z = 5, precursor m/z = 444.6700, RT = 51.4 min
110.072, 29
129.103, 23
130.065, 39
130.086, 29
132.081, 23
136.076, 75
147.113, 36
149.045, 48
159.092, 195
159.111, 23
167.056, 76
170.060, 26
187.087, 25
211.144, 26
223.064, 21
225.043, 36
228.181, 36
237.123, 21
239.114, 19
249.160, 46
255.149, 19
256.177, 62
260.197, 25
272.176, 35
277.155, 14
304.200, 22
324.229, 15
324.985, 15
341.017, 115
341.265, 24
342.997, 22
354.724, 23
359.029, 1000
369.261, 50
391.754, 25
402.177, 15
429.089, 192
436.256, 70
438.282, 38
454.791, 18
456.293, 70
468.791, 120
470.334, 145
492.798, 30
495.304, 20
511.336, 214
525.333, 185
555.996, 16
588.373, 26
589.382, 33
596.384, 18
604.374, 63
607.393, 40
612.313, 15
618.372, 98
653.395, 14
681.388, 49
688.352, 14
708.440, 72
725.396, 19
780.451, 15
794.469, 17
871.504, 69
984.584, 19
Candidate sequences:
* RVLSVARPGLWLYTHPLIK | 0.99
Backbone bonds with an ion: 13 of 18
Source protein: Cytosolic arginine sensor for mTORC1 subunit 1 (CASTOR1, Q8WTX7)
Residues: 11-29
Species: Homo sapiens
Neutral mass: 2218.314 Da
Order not fixed by the main ion series: R1-V2, V5-R7, P8-G9, P16-L17
Matched peaks: y1 +K = 147.113; y2 +I = 260.197; y4 +PL = 470.334; y5 +H = 607.393; y5^2 = 304.200; y6 +T = 708.440; y6^2 = 354.724; y7 +Y = 871.504; y7^2 = 436.256; y8 +L = 984.584; y8^2 = 492.798; b2 +RV = 256.177; b3 +L = 369.261; b4 +S = 456.293; b7^2 +VAR = 391.754; b9^2 +PG = 468.791; b10^2 +L = 525.333; b11^2 +W = 618.372; y1-H2O = 129.103; y1-NH3 = 130.086; b4-H2O = 438.282; a2 = 228.181; a3 = 341.265; internal PLI = 324.229; internal YTH = 402.177; H immonium = 110.072; Y immonium = 136.076; W immonium = 159.092

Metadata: The analysed material came from Homo sapiens. The spectra were recorded with HCD fragmentation.